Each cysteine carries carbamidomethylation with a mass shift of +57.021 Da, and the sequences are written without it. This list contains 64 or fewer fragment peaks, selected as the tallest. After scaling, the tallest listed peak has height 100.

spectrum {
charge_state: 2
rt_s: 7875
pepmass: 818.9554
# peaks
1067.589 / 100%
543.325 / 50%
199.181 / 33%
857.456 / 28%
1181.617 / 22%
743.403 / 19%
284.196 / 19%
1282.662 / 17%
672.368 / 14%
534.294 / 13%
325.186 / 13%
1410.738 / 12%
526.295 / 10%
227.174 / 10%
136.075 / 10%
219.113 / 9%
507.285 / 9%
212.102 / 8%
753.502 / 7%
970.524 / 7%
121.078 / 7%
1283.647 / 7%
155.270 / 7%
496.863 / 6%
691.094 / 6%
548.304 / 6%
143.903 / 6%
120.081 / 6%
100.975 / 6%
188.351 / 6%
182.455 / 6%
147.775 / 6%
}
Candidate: LIGATNPLNAEPGTIR
Estimated confidence: 99%
PTMs: none
Monoisotopic mass: 1635.8944 Da
Precursor error: +1.1 ppm
Measured neutral mass: 1635.896 Da
Residues whose order the peaks leave open: P12-R16
Assigned peaks: y5 543.33, y6 672.37, y7 743.40, y8 857.46, y9 970.52, y10 1067.59, y10(2+) 534.29, y11 1181.62, y12 1282.66, y14 1410.74, b2 227.17, b3 284.20, y5-17 526.30, a2 199.18, int NP 212.10, int NPL 325.19

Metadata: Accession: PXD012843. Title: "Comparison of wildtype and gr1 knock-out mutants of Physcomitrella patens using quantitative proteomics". This sample is of Physcomitrium patens origin. Conditions of this sample: material: protonema; treatment: low light; mixed genotypes: wild type background (plastid roGFP2 sensor line) and gr1 knockout. The digestion used trypsin. Tandem mass spectra were obtained on Q Exactive by means of HCD fragmentation.